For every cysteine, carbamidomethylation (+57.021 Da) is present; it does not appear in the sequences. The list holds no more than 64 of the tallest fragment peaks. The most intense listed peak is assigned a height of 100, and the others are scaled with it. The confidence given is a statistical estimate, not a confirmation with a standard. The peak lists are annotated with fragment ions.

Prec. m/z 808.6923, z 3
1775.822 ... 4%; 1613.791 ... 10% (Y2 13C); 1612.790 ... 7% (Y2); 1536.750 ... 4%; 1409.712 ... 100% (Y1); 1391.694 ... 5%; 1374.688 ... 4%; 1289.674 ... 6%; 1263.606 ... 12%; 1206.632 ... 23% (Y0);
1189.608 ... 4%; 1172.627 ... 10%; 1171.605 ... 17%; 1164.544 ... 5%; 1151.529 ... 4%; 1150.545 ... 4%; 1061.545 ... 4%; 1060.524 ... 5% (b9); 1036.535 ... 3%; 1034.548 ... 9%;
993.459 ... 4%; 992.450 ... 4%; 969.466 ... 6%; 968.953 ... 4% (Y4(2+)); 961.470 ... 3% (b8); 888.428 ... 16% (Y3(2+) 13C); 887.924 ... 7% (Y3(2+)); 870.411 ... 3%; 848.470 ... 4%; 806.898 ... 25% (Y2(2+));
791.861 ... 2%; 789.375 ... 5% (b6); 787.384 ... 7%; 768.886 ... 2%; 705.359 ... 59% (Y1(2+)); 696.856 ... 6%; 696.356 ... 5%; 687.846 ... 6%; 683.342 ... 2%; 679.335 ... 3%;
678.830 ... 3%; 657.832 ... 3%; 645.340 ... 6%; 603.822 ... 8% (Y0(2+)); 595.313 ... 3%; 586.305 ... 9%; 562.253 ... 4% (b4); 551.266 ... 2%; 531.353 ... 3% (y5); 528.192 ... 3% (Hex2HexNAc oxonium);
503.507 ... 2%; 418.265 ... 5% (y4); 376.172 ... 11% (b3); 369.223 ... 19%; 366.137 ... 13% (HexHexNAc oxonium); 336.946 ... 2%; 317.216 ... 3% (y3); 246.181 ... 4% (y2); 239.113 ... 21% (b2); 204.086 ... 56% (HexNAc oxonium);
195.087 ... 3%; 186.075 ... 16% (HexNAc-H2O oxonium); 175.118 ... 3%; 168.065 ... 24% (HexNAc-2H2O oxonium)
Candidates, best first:
1) THHWN(+1216.42)ITAVK as its M+1 isotope	highly likely
Formula: C101H159N19O49
Monoisotopic mass: 2422.0534 Da
Matched intensity: 68%
Observed mass: 2423.055 Da (M+1 peak)
Order not fixed by the main ion series: T1-H2

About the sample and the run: The sample under study is from Homo sapiens. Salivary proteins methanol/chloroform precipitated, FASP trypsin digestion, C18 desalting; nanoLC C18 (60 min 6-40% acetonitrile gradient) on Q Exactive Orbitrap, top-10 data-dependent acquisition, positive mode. The sample: material: saliva. Digestion was done with trypsin. Fragmentation was carried out by HCD, with Q Exactive as the instrument.